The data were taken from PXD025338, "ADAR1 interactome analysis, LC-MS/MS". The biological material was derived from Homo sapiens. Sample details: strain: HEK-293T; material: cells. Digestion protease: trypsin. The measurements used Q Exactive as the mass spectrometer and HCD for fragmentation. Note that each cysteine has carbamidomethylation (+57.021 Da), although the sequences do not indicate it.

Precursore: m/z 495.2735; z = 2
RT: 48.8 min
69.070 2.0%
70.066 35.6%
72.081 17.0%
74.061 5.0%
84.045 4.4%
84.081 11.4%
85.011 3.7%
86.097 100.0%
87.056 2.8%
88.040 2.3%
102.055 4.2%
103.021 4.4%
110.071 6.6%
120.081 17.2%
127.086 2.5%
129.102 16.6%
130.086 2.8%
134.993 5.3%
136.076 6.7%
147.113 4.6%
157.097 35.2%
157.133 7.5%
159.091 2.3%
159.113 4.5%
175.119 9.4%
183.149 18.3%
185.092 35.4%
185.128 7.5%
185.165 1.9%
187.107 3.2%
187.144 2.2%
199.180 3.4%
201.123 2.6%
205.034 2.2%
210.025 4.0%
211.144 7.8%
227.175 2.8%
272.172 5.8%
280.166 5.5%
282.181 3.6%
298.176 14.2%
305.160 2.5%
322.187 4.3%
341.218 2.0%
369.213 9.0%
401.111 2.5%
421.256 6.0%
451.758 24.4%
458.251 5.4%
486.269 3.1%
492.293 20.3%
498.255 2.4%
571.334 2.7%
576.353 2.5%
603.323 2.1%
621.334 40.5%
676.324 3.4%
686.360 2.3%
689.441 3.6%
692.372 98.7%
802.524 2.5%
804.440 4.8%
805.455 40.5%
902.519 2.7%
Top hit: SPIAEAVFR, very high
Molecular formula: C45H72N12O13; Precursor error: -1.7 ppm; Bonds covered: 8 of 8; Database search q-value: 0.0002; Protein match: Low molecular weight phosphotyrosine protein phosphatase (ACP1, P24666); Protein positions: 20-28; Residues whose order the peaks leave open: none
Peaks accounted for: 70.066 (immonium P); 72.081 (immonium V); 84.045 (immonium E-H2O); 86.097 (immonium L/I); 102.055 (immonium E); 120.081 (immonium F); 157.097 (a2); 157.133 (internal-IA-CO); 175.119 (y1); 183.149 (internal-PI-CO); 185.092 (b2); 185.128 (internal-IA); 211.144 (internal-PI); 280.166 (b3-H2O); 282.181 (internal-PIA); 298.176 (b3); 305.160 (y2-NH3); 322.187 (y2); 341.218 (a4); 369.213 (b4); 421.256 (y3); 451.758 (y8²⁺); 486.269 (prec-H2O²⁺); 492.293 (y4); 498.255 (b5); 603.323 (y5-H2O); 621.334 (y5); 692.372 (y6); 805.455 (y7)